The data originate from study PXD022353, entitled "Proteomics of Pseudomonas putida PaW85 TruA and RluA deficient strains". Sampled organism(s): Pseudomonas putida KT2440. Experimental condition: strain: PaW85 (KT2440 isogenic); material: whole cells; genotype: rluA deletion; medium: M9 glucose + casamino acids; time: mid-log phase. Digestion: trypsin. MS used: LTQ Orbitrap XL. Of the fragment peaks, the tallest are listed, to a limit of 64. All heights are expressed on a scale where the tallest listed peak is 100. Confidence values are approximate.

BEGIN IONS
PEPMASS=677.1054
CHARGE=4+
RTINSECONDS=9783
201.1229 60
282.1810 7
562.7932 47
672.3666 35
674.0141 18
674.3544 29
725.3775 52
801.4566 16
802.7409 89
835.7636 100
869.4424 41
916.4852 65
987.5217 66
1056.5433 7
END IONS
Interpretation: VTVSLADERWVPVEHADSNAGLLAR
Est. probability: 0.90
PTMs: none
Formula: C118H189N35O38
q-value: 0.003
From protein: 6-phosphogluconolactonase (pgl, Q9EV79)
Organism: Pseudomonas putida
Peak identities: {"b2": 201.1229, "b3-H2O": 282.1810, "y11²⁺": 562.7932, "y18³⁺": 674.0141, "y18³⁺ 13C": 674.3544, "y14²⁺": 725.3775, "y8": 801.4566, "y22³⁺": 802.7409, "y23³⁺": 835.7636, "y24³⁺": 869.4424, "y9": 916.4852, "y10": 987.5217}